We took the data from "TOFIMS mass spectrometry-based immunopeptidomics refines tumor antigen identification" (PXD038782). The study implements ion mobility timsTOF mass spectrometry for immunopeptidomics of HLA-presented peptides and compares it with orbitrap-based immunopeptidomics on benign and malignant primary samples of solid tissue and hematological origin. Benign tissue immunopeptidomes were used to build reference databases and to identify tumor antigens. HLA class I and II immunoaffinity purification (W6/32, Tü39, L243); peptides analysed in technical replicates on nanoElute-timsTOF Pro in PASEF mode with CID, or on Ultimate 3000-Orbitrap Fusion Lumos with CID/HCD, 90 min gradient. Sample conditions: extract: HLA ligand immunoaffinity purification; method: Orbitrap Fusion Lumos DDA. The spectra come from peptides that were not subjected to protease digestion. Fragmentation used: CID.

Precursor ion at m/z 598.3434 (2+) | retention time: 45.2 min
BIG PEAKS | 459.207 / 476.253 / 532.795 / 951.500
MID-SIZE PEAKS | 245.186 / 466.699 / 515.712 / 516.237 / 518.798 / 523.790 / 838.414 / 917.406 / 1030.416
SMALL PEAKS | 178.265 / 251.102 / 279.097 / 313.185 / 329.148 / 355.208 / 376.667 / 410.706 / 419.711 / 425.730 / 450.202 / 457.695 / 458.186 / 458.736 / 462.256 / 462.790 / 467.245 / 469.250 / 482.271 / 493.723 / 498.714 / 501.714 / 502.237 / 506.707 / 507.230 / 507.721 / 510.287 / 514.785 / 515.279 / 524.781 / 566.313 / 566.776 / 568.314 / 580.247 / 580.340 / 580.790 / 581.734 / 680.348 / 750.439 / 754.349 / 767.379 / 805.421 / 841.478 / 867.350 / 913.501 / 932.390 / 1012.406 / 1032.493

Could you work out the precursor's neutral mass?
From (m/z − 1.00728) × 2 we get 1194.672 Da.

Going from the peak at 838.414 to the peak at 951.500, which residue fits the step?
The separation is 113.086, consistent with leucine or isoleucine (L/I) at residue mass 113.084.

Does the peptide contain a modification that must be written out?
Negative.

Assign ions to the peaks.
  245.186 y2 +LL
  841.478 y8
  355.208 b3 +TPR
  469.250 b4 +N
  680.348 b6 +PN
  767.379 b7 +S
  838.414 b8 +A
  419.711 b8++
  951.500 b9 +I
  476.253 b9++
  532.795 b10++ +L
  410.706 b8-H2O++
  467.245 b9-H2O++
  523.790 b10-H2O++

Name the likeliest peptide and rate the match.
TPRNPNSAILL
Certainty: very strong, 99%

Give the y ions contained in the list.
y2 and y8.